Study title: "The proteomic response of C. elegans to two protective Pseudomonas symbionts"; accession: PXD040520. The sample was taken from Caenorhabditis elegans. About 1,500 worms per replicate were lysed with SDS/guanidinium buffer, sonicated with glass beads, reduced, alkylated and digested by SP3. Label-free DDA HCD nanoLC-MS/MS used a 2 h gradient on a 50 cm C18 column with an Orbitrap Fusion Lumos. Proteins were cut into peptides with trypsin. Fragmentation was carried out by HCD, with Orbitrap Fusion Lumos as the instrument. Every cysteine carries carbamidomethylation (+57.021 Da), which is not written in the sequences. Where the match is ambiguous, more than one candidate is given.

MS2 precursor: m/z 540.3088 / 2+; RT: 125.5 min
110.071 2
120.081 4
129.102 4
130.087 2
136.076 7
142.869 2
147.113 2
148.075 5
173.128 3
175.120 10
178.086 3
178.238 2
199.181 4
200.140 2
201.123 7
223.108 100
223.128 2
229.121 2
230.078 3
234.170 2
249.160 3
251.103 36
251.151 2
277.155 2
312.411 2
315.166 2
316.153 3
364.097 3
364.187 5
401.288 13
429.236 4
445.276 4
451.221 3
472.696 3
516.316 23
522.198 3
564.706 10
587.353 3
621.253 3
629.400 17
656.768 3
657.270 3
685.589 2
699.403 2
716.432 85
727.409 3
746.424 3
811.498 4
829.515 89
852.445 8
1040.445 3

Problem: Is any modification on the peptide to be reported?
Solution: No reportable modification.

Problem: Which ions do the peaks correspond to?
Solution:
- y1 +R, 175.120
- y3 +IL, 401.288
- y4 +D, 516.316
- y5 +L, 629.400
- y6 +S, 716.432
- y7 +L, 829.515
- b2 +SY, 251.103
- b3 +L, 364.187
- b4 +S, 451.221
- y6-NH3, 699.403
- a2, 223.108
- internal-LS-CO, 173.128
- internal-LS, 201.123
- internal-LD, 229.121
- internal-YL-CO, 249.160
- internal-YL, 277.155
- internal-SLD, 316.153
- internal-LSLD, 429.236
- imm Y, 136.076

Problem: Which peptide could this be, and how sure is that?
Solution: SYLSLDILR
Est. probability: 99%